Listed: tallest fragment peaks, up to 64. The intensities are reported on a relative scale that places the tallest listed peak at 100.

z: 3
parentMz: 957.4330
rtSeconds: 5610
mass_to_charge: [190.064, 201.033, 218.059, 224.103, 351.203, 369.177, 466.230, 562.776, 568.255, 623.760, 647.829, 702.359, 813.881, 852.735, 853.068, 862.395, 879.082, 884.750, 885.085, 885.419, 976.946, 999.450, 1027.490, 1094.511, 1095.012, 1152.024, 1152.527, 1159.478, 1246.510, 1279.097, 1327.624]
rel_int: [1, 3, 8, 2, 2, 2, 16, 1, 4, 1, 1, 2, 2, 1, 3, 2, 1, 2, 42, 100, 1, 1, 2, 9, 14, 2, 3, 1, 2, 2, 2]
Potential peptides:
* GC(cam)PPGVDPMVSFPVALSC(cam)HC(cam)GPC(cam)QIK	fairly confident, 90%
Monoisotopic mass: 2869.2842 Da
Precursor error: -2.4 ppm
Share of listed intensity explained: 84%
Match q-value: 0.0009
Order not shown by the fragments: G1-C2, P4-V6, P8-F12, P13-L16, G21-K26
Peak labels: 885.419: y24³⁺ isotope, 885.085: y24³⁺, 1095.012: y19²⁺ isotope, 1094.511: y19²⁺, 218.059: b2, 568.255: b6, 853.068: y23³⁺ isotope, 1152.527: y20²⁺ isotope, 862.395: y7, 813.881: y14²⁺, 702.359: y6, 1152.024: y20²⁺, 1246.510: y10, 852.735: y23³⁺, 190.064: a2, 623.760: y10²⁺, 999.450: y8, 1159.478: y9

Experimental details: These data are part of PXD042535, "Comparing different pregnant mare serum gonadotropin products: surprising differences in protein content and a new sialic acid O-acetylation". Organism(s): Equus caballus. The sample: material: pregnant mare serum gonadotropin product; product: company C. Proteins were digested with trypsin. Recorded on Q Exactive.